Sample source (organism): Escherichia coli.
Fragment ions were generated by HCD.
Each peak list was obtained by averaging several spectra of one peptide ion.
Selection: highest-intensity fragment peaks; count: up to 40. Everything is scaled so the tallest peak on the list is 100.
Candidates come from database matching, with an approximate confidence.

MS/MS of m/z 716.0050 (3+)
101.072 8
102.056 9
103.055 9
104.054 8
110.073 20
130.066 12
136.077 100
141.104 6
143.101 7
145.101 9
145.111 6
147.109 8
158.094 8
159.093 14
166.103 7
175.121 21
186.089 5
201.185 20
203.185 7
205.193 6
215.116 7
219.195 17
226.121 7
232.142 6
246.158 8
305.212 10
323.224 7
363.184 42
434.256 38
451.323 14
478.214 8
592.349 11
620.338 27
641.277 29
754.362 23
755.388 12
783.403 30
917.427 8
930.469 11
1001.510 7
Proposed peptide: (itraq8)-EWYFANNYIYDMGR (0.99)
Modified residues: an iTRAQ 8-plex tag on the N-terminus
Molecular formula: C93[13C]7H136N23[15N]O27S
Monoisotopic mass: 2144.9933 Da
Bond coverage: 12 of 13
Organism: Escherichia coli
Ions assigned: 175.121: y1, 232.142: y2, 363.184: y3, 478.214: y4, 641.277: y5, 754.362: y6, 917.427: y7, 434.256: b1, 620.338: b2, 783.403: b3, 930.469: b4, 1001.510: b5, 158.094: y1-NH3, 215.116: y2-NH3, 592.349: a2, 186.089: AN internal, 102.056: immonium E, 104.054: immonium M, 136.077: immonium Y, 159.093: immonium W, 305.212: intact tag